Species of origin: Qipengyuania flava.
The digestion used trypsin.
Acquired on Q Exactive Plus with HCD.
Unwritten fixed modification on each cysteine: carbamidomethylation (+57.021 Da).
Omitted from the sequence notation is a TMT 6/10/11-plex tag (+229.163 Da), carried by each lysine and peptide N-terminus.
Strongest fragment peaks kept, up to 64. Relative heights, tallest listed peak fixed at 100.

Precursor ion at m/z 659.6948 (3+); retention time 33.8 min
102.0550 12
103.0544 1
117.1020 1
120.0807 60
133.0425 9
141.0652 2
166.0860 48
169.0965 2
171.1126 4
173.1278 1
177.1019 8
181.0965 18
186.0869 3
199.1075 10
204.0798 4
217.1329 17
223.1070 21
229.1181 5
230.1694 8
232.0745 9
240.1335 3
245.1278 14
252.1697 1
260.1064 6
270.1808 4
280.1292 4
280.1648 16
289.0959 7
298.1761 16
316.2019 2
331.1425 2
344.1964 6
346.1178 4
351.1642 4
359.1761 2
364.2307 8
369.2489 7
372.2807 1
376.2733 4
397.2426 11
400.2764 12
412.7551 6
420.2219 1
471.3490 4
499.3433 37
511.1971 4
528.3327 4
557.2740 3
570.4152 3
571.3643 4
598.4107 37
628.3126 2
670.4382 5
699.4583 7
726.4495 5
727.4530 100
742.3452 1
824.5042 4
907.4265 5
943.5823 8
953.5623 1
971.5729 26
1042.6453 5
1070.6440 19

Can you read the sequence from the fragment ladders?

The precursor, m/z 659.6948 with charge state 3+, has neutral mass 1976.063 Da.

Stepping through the y ions from the C-terminus, beginning from water plus a proton (19.018):
y1 166.0860: +147.0682 = F
y2 223.1070: +57.0210 = G
y3 280.1292: +57.0222 = G
y4 351.1642: +71.0350 = A
y5 511.1971: +160.0329 = C(+57.02)
y ion 907.4265: +396.2294 = an unresolved gap
Last y -> MH+ (whole peptide): 1069.64 = an unresolved gap

b ions: N-terminus first, starting mass one proton (1.007):
b2 400.2764: +399.2691 = tentatively A + V, or G + L/I, after taking off the terminal +229.16, order unknown
b3 499.3433: +99.0669 = V
b4 598.4107: +99.0674 = V
b5 727.4530: +129.0423 = E
b6 824.5042: +97.0512 = P
b7 971.5729: +147.0687 = F
b8 1070.6440: +99.0711 = V

That gives (399.2691 Da)VVEPFV(396.2294 Da)CAGGF; these steps do not settle the rest.

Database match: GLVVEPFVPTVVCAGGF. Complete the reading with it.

Gap 399.2691 -> [+229.1629]-GL (399.268)
Gap 396.2294 -> PTVV (396.237)
The whole peptide comes to 1976.064 Da, against 1976.063 measured.

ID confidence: 99%
Fragment matches: 727.4530 (b5), 120.0807 (Imm-F), 166.0860 (y1), 499.3433 (b3), 598.4107 (b4), 971.5729 (b7), 223.1070 (y2), 1070.6440 (b8), 181.0965 (int. PT-H2O), 217.1329 (int. PF-CO), 280.1648 (int. VPT-H2O), 298.1761 (int. VPT), 245.1278 (int. PF), 102.0550 (Imm-E), 400.2764 (b2), 397.2426 (int. VPTV), 199.1075 (int. PT), 232.0745 (int. CA), 133.0425 (Imm-C(cam)), 230.1694 (tag ion), 943.5823 (a7), 289.0959 (int. CAG), 699.4583 (a5), 260.1064 (int. VC), 344.1964 (int. PFV), 907.4265 (y9), 1042.6453 (a8), 229.1181 (int. VE), 471.3490 (a3), 204.0798 (int. CA-CO), 280.1292 (y3), 824.5042 (b6), 171.1126 (int. PT-CO), 346.1178 (int. CAGG), 351.1642 (y4), 511.1971 (y5), 570.4152 (a4), 557.2740 (int. PTVVC), 186.0869 (int. AGG), 359.1761 (int. VVC), 628.3126 (int. PTVVCA), 331.1425 (int. VCA), 372.2807 (a2), 953.5623 (b7-H2O)